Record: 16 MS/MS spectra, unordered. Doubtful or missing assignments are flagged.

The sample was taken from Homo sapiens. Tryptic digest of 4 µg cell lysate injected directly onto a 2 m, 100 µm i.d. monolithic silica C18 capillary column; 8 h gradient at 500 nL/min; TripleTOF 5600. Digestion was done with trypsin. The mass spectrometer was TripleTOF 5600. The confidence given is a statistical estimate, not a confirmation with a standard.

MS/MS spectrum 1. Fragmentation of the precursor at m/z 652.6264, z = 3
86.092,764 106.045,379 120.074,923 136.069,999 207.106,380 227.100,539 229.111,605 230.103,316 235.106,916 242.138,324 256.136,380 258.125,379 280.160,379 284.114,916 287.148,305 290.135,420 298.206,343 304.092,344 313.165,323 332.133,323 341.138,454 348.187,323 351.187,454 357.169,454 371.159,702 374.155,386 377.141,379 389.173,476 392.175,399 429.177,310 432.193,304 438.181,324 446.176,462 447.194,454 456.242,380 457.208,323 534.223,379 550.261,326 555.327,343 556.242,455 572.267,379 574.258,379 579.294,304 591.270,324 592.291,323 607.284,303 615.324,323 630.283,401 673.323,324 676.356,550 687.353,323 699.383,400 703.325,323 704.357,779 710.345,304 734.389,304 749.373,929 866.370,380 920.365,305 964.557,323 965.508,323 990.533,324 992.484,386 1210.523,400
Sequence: AYLQDLVEGMDFQGPGES
Est. probability: 0.90
Peak labels: 389.173 y_4; 574.258 y_6; 235.106 b_2; 348.187 b_3; 591.270 b_5; 704.357 b_6; 371.159 y_4-H2O; 556.242 y_6-H2O

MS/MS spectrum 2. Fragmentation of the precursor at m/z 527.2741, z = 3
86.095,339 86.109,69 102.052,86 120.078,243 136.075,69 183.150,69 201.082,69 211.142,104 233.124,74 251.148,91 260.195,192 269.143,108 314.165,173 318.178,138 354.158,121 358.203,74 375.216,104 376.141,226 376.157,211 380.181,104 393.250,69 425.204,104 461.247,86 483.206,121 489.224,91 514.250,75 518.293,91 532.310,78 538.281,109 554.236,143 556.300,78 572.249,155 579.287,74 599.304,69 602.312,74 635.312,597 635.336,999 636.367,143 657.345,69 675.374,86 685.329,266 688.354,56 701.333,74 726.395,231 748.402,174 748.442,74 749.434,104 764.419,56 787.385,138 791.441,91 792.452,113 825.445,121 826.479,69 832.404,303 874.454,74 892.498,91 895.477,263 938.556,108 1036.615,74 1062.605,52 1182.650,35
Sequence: EELEALFLPYDLK
Est. probability: 0.99
Peak labels: 260.195 y_2; 375.216 y_3; 538.281 y_4; 635.336 y_5; 318.178 y_5²⁺; 895.477 y_7; 572.249 b_5; 685.329 b_6; 832.404 b_7; 358.203 y_3-NH3; 354.158 b_3-H2O; 483.206 b_4-H2O; 554.236 b_5-H2O; 86.095 immonium L/I; 120.078 immonium F; 136.075 immonium Y

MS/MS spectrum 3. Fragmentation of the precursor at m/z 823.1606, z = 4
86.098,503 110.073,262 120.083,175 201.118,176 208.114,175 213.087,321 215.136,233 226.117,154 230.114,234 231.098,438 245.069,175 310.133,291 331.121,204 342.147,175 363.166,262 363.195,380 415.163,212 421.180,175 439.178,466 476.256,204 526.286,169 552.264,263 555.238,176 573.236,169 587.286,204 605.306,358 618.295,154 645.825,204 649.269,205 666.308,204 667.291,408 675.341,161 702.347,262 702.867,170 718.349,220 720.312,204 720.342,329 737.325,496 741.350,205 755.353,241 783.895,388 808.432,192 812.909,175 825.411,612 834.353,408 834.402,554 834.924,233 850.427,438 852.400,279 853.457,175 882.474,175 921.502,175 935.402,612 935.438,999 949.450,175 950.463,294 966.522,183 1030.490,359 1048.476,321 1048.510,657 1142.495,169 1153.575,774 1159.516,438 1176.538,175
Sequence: QPTELDALVFGHLYTILTTQLTNDELSEK
Est. probability: 0.90
Peak labels: 605.306 y_5; 720.342 y_6; 935.438 y_8; 1048.510 y_9; 853.457 y_15²⁺; 226.117 b_2; 755.353 b_7; 1030.490 y_9-H2O; 310.133 b_3-NH3; 439.178 b_4-NH3; 552.264 b_5-NH3; 666.308 b_6-H2O; 667.291 b_6-NH3; 850.427 b_8-H2O; 950.463 b_9-NH3; 1153.575 b_11-H2O; 645.825 b_12-H2O²⁺; 702.867 b_13-NH3²⁺; 783.895 b_14-H2O²⁺; 834.924 b_15-NH3²⁺; 213.087 int(TE-H2O); 215.136 int(TI); 230.114 int(TQ); 231.098 int(TE); 331.121 int(TND); 86.098 immonium L/I; 110.073 immonium H; 120.083 immonium F

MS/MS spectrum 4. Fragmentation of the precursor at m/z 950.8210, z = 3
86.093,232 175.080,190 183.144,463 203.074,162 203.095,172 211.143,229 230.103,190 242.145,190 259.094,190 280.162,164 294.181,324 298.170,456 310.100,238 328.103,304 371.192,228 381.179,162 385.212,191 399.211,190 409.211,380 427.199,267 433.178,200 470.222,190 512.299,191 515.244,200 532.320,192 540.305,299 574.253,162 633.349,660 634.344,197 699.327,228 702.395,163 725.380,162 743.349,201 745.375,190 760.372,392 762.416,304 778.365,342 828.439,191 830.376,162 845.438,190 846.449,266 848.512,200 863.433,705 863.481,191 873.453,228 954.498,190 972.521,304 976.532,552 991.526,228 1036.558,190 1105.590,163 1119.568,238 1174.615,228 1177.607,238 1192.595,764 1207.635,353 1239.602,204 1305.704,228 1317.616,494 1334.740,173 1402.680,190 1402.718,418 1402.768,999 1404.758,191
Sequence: LGSTQSGFLVEESLPLSELTETSNALK
Est. probability: 0.90
Peak labels: 532.320 y_5; 633.349 y_6; 863.433 y_8; 976.532 y_9; 1105.590 y_10; 1192.595 y_11; 1305.704 y_12; 1402.718 y_13; 778.365 b_8; 1119.568 b_11; 745.375 y_7-NH3; 845.438 y_8-H2O; 1174.615 y_11-H2O; 470.222 b_5-NH3; 760.372 b_8-H2O; 873.453 b_9-H2O; 972.521 b_10-H2O; 1317.616 b_13-H2O

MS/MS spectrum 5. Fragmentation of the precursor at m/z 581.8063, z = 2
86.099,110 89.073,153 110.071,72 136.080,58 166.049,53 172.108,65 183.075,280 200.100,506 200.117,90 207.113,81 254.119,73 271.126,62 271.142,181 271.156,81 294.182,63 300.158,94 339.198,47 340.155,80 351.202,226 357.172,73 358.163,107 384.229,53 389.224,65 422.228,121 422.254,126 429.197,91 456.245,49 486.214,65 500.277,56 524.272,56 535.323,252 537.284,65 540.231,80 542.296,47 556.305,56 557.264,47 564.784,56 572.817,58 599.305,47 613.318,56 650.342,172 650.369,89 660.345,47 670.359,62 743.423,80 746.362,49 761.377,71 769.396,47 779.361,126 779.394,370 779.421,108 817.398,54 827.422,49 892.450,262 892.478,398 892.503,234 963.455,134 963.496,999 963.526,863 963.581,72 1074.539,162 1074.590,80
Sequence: AQALEDLAGFK
Est. probability: 0.50
Next best: AQAIEDLAGFK (confidence 0.50)
These differ only by I and L, which have the same mass.
Peak labels, assuming the first: 294.182 y_2; 351.202 y_3; 535.323 y_5; 650.342 y_6; 779.394 y_7; 892.478 y_8; 963.526 y_9; 200.100 b_2; 271.142 b_3; 384.229 b_4; 761.377 y_7-H2O; 1074.539 y_10-NH3; 537.284 y_10-H2O²⁺; 183.075 b_2-NH3; 172.108 a_2; 300.158 int(DLA); 358.163 int(LED); 429.197 int(ALED); 86.099 immonium L/I

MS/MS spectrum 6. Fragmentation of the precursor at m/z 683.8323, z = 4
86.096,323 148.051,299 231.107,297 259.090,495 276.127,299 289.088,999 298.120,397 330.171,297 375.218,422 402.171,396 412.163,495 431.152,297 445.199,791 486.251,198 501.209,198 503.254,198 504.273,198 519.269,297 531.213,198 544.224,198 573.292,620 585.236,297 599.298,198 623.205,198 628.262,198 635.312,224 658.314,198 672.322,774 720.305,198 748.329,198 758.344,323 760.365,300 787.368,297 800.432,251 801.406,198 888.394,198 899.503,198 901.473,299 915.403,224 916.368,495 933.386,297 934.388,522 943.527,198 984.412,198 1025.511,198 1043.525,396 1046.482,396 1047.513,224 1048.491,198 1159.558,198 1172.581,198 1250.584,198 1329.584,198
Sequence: QFVQWDELLC(+57.02)QLEAATQVKPAEE
Est. probability: 0.90
Peak labels: 445.199 y_4; 573.292 y_5; 901.473 y_8; 1043.525 y_10; 1172.581 y_11; 787.368 y_14²⁺; 276.127 b_2; 503.254 b_4; 933.386 b_7; 1046.482 b_8; 1159.558 b_9; 259.090 y_2-H2O; 1025.511 y_10-H2O; 672.322 b_5-NH3; 915.403 b_7-H2O; 916.368 b_7-NH3; 431.152 int(WDE); 531.213 int(C(+57.02)QLE); 86.096 immonium L/I

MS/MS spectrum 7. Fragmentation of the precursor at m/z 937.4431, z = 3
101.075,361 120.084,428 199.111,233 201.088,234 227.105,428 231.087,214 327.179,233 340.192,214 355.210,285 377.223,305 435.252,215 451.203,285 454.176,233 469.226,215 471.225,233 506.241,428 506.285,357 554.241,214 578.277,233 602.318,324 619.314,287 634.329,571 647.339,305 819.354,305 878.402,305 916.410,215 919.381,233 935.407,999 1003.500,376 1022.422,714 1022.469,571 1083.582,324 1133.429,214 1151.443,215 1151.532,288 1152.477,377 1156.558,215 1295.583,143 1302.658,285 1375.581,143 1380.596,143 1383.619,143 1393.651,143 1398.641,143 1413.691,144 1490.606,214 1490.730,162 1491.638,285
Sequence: AGIYEILNELGFPELESGEDQPFSR
Est. probability: 0.90
Peak labels: 634.329 y_5; 878.402 y_7; 935.407 y_8; 1022.469 y_9; 647.339 b_6; 1003.500 b_9; 1302.658 b_12-H2O; 469.226 int(PELE); 120.084 immonium F

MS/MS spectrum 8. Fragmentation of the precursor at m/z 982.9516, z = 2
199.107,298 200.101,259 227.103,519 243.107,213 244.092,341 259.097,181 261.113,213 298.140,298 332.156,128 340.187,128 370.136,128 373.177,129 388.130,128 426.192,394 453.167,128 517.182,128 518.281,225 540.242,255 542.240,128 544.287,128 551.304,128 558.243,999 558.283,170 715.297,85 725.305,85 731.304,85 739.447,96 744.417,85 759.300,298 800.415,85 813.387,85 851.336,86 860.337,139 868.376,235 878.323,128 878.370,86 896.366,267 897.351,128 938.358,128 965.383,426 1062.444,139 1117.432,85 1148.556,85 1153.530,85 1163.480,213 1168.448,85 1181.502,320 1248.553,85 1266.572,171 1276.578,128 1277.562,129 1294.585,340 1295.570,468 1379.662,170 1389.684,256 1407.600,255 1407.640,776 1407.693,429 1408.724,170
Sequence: EEEEEIHSPTLLPEAQN
Est. probability: 0.99
Peak labels: 332.156 y_3; 558.243 y_5; 259.097 b_2; 388.130 b_3; 517.182 b_4; 759.300 b_6; 896.366 b_7; 1181.502 b_10; 1294.585 b_11; 1407.640 b_12; 243.107 y_2-H2O; 244.092 y_2-NH3; 540.242 y_5-H2O; 878.370 b_7-H2O; 965.383 b_8-H2O; 1062.444 b_9-H2O; 1163.480 b_10-H2O; 1276.578 b_11-H2O; 1379.662 a_12; 199.107 int(PT); 227.103 int(PE); 298.140 int(PEA); 340.187 int(LPE)

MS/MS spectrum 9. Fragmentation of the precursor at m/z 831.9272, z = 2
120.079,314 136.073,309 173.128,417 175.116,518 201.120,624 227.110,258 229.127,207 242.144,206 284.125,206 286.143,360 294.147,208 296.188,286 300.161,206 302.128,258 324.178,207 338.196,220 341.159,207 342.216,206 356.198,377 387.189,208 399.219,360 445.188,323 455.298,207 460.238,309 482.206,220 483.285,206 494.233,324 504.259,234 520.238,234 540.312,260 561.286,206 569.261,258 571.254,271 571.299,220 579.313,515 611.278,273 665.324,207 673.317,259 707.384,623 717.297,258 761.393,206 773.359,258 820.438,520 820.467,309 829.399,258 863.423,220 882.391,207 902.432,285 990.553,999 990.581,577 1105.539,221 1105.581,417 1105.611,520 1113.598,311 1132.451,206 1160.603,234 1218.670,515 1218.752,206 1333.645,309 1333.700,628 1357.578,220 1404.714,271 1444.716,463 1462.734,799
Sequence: TVEDLDGLIQQIYR
Est. probability: 0.99
Peak labels: 175.116 y_1; 579.313 y_4; 707.384 y_5; 820.467 y_6; 990.581 y_8; 1105.611 y_9; 1218.670 y_10; 1333.700 y_11; 1462.734 y_12; 201.120 b_2; 445.188 b_4; 673.317 b_6; 1444.716 y_12-H2O; 173.128 a_2; 399.219 int(LDGL); 483.285 int(LIQQ); 136.073 immonium Y

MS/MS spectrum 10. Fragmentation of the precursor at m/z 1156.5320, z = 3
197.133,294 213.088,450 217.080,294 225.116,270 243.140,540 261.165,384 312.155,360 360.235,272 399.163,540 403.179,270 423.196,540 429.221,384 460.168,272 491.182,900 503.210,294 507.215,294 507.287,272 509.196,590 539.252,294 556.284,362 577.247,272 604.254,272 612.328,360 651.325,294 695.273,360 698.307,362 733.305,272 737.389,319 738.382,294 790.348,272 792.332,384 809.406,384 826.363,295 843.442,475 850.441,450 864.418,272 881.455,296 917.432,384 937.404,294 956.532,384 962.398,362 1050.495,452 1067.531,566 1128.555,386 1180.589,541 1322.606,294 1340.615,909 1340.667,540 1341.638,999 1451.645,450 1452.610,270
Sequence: EIIQQGPDWLELSEMTEQPDYDLETFVNK
Est. probability: 0.90
Peak labels: 507.287 y_4; 737.389 y_6; 1128.555 y_9; 1340.615 y_11; 612.328 b_5; 1067.531 b_9; 1180.589 b_10; 1322.606 y_11-H2O; 1451.645 y_12-NH3; 790.348 y_13-H2O²⁺; 864.418 b_8-NH3; 1050.495 b_9-NH3; 399.163 int(PDW); 604.254 int(PDYDL)

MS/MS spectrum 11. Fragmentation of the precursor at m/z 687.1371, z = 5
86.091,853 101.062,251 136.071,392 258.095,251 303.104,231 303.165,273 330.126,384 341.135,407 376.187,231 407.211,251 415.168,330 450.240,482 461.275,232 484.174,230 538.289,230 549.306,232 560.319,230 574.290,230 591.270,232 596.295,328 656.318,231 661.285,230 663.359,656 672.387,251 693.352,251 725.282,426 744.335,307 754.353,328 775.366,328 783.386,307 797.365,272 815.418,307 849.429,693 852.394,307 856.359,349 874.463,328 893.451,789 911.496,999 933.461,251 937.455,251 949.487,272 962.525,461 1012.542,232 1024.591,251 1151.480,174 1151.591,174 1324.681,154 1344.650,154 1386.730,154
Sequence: (+42.01)-AAYSYRPGPGAGPGPAAGAALPDQSFLWNVFQR
Est. probability: 0.90
Peak labels: 450.240 y_3; 549.306 y_4; 663.359 y_5; 849.429 y_6; 962.525 y_7; 1324.681 y_10; 754.353 b_6; 1344.650 b_14; 783.386 b_17-H2O²⁺

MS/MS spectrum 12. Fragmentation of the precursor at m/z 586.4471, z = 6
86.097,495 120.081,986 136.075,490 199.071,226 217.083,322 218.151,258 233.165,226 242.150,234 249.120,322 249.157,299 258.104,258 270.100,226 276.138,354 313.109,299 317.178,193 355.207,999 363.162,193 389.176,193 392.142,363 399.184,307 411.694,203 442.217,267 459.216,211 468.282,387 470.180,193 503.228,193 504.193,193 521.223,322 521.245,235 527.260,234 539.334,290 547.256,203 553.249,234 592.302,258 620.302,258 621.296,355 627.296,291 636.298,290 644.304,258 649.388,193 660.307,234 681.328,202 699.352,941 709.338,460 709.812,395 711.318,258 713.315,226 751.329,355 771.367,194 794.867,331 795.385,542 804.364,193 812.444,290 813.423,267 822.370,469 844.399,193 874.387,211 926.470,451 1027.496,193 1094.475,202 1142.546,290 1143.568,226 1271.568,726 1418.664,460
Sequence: FQSSAVMALQEASEAYLVGLFEDTNLC(+57.02)AIHAK
Est. probability: 0.90
Peak labels: 218.151 y_2; 355.207 y_3; 468.282 y_4; 539.334 y_5; 699.352 y_6; 812.444 y_7; 926.470 y_8; 1142.546 y_10; 636.298 y_11²⁺; 1418.664 y_12; 276.138 b_2; 363.162 b_3; 521.245 b_5; 620.302 b_6; 751.329 b_7; 822.370 b_8; 627.296 y_11-H2O²⁺; 503.228 b_5-H2O; 804.364 b_8-H2O; 592.302 a_6; 199.071 int(SE-H2O); 217.083 int(SE); 242.150 int(LQ); 392.142 int(FED); 86.097 immonium L/I; 120.081 immonium F; 136.075 immonium Y

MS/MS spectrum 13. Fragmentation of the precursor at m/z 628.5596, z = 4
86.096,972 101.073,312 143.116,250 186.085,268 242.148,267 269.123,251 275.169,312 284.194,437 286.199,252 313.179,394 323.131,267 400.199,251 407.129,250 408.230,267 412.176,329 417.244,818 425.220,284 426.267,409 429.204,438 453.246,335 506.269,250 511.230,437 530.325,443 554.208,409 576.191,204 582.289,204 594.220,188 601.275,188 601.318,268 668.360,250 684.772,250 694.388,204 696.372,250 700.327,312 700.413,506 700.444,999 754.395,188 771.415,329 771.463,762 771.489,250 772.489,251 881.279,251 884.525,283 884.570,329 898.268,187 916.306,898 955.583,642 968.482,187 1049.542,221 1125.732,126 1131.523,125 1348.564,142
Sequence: YC(+57.02)TFNDDIQGTAAVALAGLLAAQK
Est. probability: 0.90
Peak labels: 275.169 y_2; 417.244 y_4; 530.325 y_5; 700.444 y_7; 771.463 y_8; 955.583 y_10; 916.306 b_7; 407.129 b_3-H2O; 554.208 b_4-H2O; 242.148 int(AAV); 284.194 int(VAL); 86.096 immonium L/I

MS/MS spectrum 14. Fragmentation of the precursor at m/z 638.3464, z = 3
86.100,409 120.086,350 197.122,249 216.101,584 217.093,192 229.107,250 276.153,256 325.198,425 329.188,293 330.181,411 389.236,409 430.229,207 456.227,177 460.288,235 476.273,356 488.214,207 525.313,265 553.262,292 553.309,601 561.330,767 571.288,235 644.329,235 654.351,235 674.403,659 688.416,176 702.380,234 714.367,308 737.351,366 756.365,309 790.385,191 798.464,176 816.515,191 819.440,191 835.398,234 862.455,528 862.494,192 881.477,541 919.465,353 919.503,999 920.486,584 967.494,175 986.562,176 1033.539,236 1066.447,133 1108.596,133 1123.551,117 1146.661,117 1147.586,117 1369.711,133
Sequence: SQLPVQLDLGGMLTALEK
Est. probability: 0.99
Peak labels: 276.153 y_2; 389.236 y_3; 561.330 y_5; 674.403 y_6; 862.455 y_8; 919.503 y_9; 1147.586 y_11; 216.101 b_2; 329.188 b_3; 525.313 b_5; 881.477 b_8; 1108.596 b_11

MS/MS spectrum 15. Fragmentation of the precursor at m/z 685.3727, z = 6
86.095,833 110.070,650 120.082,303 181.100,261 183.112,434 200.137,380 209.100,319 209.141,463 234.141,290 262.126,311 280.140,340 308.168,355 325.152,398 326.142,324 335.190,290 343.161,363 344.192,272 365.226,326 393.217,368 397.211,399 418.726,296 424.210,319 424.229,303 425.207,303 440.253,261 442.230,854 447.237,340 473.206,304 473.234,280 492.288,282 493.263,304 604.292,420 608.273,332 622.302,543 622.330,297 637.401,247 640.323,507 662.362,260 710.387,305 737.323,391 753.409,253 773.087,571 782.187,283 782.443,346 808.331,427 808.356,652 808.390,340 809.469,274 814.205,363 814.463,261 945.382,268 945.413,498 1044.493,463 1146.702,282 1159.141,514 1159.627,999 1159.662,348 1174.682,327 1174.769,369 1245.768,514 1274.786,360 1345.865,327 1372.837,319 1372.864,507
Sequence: QVDVPTLTGAFGILAAHVPTLQVLRPGLVVVHAEDGTTSK
Est. probability: 0.90
Peak labels: 234.141 y_2; 335.190 y_3; 493.263 y_5; 608.273 y_6; 737.323 y_7; 808.356 y_8; 945.413 y_9; 473.206 y_9²⁺; 1044.493 y_10; 1159.141 y_22²⁺; 773.087 y_22³⁺; 343.161 b_3; 442.230 b_4; 640.323 b_6; 753.409 b_7; 325.152 b_3-H2O; 424.210 b_4-H2O; 425.207 b_4-NH3; 622.330 b_6-H2O; 200.137 a_2; 280.140 int(AAH); 308.168 int(AHV); 86.095 immonium L/I; 110.070 immonium H; 120.082 immonium F

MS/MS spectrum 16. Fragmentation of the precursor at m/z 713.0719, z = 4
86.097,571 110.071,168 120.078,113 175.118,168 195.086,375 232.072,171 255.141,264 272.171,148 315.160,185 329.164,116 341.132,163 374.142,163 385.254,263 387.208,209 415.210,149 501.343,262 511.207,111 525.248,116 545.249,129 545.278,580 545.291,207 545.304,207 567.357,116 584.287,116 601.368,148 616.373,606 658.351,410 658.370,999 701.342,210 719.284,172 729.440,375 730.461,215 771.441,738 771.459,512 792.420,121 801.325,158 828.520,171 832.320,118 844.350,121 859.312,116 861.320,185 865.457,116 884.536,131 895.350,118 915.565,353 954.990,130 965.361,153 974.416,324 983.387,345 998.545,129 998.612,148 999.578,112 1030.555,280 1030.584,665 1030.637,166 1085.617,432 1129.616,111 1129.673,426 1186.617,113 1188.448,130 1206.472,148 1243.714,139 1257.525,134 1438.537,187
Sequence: AC(+57.02)GNMFGLMHGTC(+57.02)PETSGGLLIC(+57.02)LPR
Est. probability: 0.90
Peak labels: 175.118 y_1; 272.171 y_2; 385.254 y_3; 545.291 y_4; 658.370 y_5; 771.459 y_6; 884.536 y_7; 1085.617 y_10; 658.351 y_12²⁺; 232.072 b_2; 719.284 b_13²⁺; 832.320 b_15²⁺; 983.387 b_19²⁺; 255.141 y_2-NH3; 965.361 b_9-NH3; 387.208 int(LIC(+57.02)); 86.097 immonium L/I; 110.071 immonium H; 120.078 immonium F